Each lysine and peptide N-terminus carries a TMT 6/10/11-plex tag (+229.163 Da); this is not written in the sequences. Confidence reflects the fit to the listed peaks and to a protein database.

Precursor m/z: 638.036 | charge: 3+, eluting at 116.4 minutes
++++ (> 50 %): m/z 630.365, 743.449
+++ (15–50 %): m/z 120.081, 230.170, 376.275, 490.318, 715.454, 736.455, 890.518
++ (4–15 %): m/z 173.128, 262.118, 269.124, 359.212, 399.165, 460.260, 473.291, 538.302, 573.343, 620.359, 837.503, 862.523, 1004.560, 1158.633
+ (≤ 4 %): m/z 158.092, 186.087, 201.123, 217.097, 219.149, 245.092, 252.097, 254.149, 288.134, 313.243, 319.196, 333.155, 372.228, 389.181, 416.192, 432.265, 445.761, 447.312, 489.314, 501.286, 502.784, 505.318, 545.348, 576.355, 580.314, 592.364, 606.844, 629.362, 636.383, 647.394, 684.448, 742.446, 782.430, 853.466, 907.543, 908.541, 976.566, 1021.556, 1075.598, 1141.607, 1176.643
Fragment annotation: b(5) 743.45; b(4) 630.37; Imm-F 120.08; y(2) 490.32; b(6) 890.52; y(1) 376.28; tag ion 230.17; y(4) 736.46; a(5) 715.45; internal-FN 262.12; b(3) 573.34; b(7) 1004.56; y(5) 837.50; b(9)-H2O 1158.63; b(2) 460.26; a(6) 862.52; y(2)-NH3 473.29; internal-TV-CO 173.13; b(1) 359.21; y(3)-NH3 620.36; y(6) 908.54; internal-NA 186.09; b(8) 1075.60; a(3) 545.35; internal-NA-CO 158.09; internal-FNA 333.16; b(9) 1176.64; y(3)^2 319.20; a(2) 432.27; a(7) 976.57; internal-TV 201.12
Sequences that fit:
1. ETLGLFNATVFNK [99%]
PTMs: only the fixed ones | Chemical formula: C83[13C]8H144N18[15N]2O24 | Share of listed intensity explained: 85%

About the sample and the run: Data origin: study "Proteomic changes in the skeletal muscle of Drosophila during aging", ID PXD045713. Species sampled: Drosophila melanogaster. Sample conditions: run type: fraction series; strain: w1118; material: thorax (skeletal muscle), male; mixed conditions: age 1 week and 8 weeks; fraction: 10. The digest was prepared with trypsin. Fragmentation: HCD; instrument: Orbitrap Fusion.